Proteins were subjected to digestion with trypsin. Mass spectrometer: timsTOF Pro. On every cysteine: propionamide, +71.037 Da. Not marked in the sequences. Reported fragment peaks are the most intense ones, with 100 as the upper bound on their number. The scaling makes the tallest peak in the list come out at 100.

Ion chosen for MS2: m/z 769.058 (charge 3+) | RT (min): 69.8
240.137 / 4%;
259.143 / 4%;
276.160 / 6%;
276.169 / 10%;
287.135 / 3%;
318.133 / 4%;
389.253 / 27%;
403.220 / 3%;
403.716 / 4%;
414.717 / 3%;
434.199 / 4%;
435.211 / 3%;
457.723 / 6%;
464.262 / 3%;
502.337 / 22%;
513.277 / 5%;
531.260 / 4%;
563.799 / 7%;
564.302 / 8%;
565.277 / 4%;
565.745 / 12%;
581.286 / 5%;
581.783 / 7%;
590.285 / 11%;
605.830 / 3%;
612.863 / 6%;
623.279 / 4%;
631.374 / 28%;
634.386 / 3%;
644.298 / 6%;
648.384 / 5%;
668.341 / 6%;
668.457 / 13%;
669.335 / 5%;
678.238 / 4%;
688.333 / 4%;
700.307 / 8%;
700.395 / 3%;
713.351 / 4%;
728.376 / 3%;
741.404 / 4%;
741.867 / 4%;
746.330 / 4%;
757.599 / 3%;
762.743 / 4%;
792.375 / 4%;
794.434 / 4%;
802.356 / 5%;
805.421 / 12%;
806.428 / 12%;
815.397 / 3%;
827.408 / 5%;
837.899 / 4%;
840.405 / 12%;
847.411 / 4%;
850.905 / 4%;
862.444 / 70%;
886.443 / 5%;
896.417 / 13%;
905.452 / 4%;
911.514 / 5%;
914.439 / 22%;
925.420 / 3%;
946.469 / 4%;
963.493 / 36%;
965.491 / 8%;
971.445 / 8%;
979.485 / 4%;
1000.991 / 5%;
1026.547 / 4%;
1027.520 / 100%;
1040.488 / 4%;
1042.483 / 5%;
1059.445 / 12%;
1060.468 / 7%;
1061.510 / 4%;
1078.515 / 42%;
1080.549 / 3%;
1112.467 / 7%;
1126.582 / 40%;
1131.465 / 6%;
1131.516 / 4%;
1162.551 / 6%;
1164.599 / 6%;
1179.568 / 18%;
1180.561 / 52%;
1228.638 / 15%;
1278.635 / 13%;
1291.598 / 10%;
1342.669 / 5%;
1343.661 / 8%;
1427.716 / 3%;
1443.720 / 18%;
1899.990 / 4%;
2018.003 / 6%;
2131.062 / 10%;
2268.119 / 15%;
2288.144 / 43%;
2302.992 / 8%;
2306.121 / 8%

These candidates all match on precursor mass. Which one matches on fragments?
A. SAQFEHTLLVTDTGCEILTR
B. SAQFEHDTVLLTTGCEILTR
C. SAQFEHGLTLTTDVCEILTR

A, i.e. SAQFEHTLLVTDTGCEILTR.

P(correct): 0.99
Peak assignments:
* 276.169 = y2 +TR
* 389.253 = y3 +L
* 502.337 = y4 +I
* 631.374 = y5 +E
* 805.421 = y6 +C
* 403.220 = y6(2+)
* 862.444 = y7 +G
* 963.493 = y8 +T
* 1078.515 = y9 +D
* 1179.568 = y10 +T
* 590.285 = y10(2+)
* 1278.635 = y11 +V
* 287.135 = b3 +SAQ
* 434.199 = b4 +F
* 700.307 = b6 +EH
* 914.439 = b8 +TL
* 457.723 = b8(2+)
* 1027.520 = b9 +L
* 1126.582 = b10 +V
* 563.799 = b10(2+)
* 1342.669 = b12 +TD
* 1443.720 = b13 +T
* 837.899 = b15(2+) +GC
* 2131.062 = b19
* 946.469 = y8-NH3
* 1061.510 = y9-NH3
* 531.260 = y9-NH3(2+)
* 1162.551 = y10-NH3
* 581.286 = y10-H2O(2+)
* 581.783 = y10-NH3(2+)
* 794.434 = y14-H2O(2+)
* 1000.991 = y17-H2O(2+)
* 896.417 = b8-H2O
* 713.351 = b13-H2O(2+)
* 741.867 = b14-H2O(2+)
* 259.143 = a3
* 886.443 = a8
* 318.133 = internal-TDT
* 564.302 = b10(2+) M+1
* 806.428 = y6 M+1